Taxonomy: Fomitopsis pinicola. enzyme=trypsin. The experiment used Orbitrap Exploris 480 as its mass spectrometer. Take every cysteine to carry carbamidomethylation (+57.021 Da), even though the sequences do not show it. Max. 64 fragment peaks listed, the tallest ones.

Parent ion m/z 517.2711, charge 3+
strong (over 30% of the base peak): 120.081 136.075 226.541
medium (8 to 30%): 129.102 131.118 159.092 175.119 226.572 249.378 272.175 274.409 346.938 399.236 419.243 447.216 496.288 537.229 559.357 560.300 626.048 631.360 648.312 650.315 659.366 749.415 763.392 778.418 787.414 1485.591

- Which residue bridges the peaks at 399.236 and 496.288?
  Measured gap 97.052 versus residue mass 97.053: a match to proline (P).

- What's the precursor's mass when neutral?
  1548.791 Da, found by subtracting 1.00728 from the m/z and multiplying the difference by 3.

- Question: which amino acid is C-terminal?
  Arginine (R)

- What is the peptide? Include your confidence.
    RLEPYQIICAMR (99%)

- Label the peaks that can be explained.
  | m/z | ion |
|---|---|
| 136.08 | Y immonium |
| 175.12 | y1 |
| 399.24 | b3 |
| 496.29 | b4 |
| 537.23 | y4 |
| 650.32 | y5 |
| 763.39 | y6 |
| 787.41 | b6 |

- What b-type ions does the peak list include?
  b3, b4 and b6.